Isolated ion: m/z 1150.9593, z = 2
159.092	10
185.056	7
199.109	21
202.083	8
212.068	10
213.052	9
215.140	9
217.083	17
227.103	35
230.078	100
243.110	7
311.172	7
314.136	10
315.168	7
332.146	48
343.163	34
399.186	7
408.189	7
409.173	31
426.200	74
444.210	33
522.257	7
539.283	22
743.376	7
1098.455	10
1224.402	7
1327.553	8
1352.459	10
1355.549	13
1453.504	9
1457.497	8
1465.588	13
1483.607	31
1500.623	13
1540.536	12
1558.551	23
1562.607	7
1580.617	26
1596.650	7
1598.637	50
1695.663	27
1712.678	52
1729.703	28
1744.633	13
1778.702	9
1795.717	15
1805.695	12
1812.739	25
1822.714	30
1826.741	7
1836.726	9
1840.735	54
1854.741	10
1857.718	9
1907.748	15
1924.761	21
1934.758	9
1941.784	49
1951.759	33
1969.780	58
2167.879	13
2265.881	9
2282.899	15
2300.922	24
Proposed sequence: DNLTLWTSEQEQDNQEPES + a calcium ion in place of two protons (+37.947 Da) (site open)
Est. probability: 0.90
Species: Exaiptasia diaphana; Observed mass: 2299.904 Da
Peak labels: 332.15 [y3], 1457.50 [y12], 1558.55 [y13], 1744.63 [y14], 1857.72 [y15], 230.08 [b2], 343.16 [b3], 444.21 [b4], 743.38 [b6], 1098.46 [b9], 1355.55 [b11], 1483.61 [b12], 1598.64 [b13], 1712.68 [b14], 1840.74 [b15], 1969.78 [b16], 217.08 [y2-H2O], 314.14 [y3-H2O], 1352.46 [y11-H2O], 1540.54 [y13-H2O], 2167.88 [y18-H2O], 212.07 [b2-H2O], 213.05 [b2-NH3], 426.20 [b4-H2O], 539.28 [b5-H2O], 1465.59 [b12-H2O], 1580.62 [b13-H2O], 1695.66 [b14-NH3], 1822.71 [b15-H2O], 1951.76 [b16-H2O], 202.08 [a2], 315.17 [a3], 1327.55 [a11], 1812.74 [a15], 1941.78 [a16], 2300.92 [precursor], 199.11 [internal EP-CO], 215.14 [internal LT], 227.10 [internal EP], 243.11 [internal NQ], 159.09 [Imm-W]

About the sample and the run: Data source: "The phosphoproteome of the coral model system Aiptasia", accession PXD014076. The sample under study is from Exaiptasia diaphana. Recorded for this sample: material: whole anemones; extract: TiO2 phosphopeptide enrichment after high pH fractionation. Digestion enzyme: trypsin. Fragments with a clear isotope pattern were recalculated as singly charged ions.